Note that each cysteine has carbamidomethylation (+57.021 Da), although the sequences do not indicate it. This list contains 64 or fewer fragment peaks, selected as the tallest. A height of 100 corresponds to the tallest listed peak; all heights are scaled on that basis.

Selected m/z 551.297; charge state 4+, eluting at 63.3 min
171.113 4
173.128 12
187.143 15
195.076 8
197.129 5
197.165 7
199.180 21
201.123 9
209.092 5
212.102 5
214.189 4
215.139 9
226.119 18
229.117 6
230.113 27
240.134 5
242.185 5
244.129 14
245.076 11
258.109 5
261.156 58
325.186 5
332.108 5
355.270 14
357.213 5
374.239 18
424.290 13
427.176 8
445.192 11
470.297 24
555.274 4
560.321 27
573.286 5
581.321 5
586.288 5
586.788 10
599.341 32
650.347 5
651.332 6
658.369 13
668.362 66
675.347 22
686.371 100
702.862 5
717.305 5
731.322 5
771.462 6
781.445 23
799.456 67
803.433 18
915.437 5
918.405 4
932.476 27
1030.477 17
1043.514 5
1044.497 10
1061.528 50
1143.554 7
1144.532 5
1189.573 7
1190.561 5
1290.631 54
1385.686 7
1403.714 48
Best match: KLIDESLLTQEEKDWLNK (99%)
Formula: C98H160N24O33
Monoisotopic mass: 2201.1580 Da
Share of listed intensity explained: 83%
Bonds covered: 15 of 17
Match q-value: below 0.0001
Protein: Probable Xaa-Pro aminopeptidase P (SMACR_08089, A0A8S8ZKU6)
Order not shown by the fragments: K1-L2, N17-K18
Peak assignments:
171.113 4 n/a
173.128 12 int(SL-CO)
187.143 15 int(LT-CO)
195.076 8 n/a
197.129 5 int(LT-H2O)
197.165 7 n/a
199.180 21 n/a
201.123 9 int(SL)
209.092 5 n/a
212.102 5 int(TQ-H2O)
214.189 4 a2
215.139 9 int(LT)
226.119 18 n/a
229.117 6 int(ID)
230.113 27 int(TQ)
240.134 5 n/a
242.185 5 b2
244.129 14 y2-NH3
245.076 11 int(DE)
258.109 5 int(QE)
261.156 58 y2
325.186 5 n/a
332.108 5 int(DES)
355.270 14 b3
357.213 5 y3-NH3
374.239 18 y3
424.290 13 n/a
427.176 8 n/a
445.192 11 int(IDES)
470.297 24 b4
555.274 4 n/a
560.321 27 y4
573.286 5 n/a
581.321 5 b5-H2O
586.288 5 y9-H2O++
586.788 10 y9-NH3++
599.341 32 b5
650.347 5 n/a
651.332 6 n/a
658.369 13 n/a
668.362 66 b6-H2O
675.347 22 y5
686.371 100 b6
702.862 5 n/a
717.305 5 n/a
731.322 5 n/a
771.462 6 a7
781.445 23 b7-H2O
799.456 67 b7
803.433 18 y6
915.437 5 y15-H2O++
918.405 4 n/a
932.476 27 y7
1030.477 17 n/a
1043.514 5 y8-H2O
1044.497 10 y8-NH3
1061.528 50 y8
1143.554 7 n/a
1144.532 5 n/a
1189.573 7 y9
1190.561 5 n/a
1290.631 54 y10
1385.686 7 y11-H2O
1403.714 48 y11

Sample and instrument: Sampled organism(s): Sordaria macrospora. Conditions of this sample: strain: R19027 (wild type); genotype: wild type; genome: PRJNA391581; material: mycelium; time: 7 days; medium: BMM liquid medium; method: trypsin digestion, pH 8. The enzyme used for digestion was trypsin.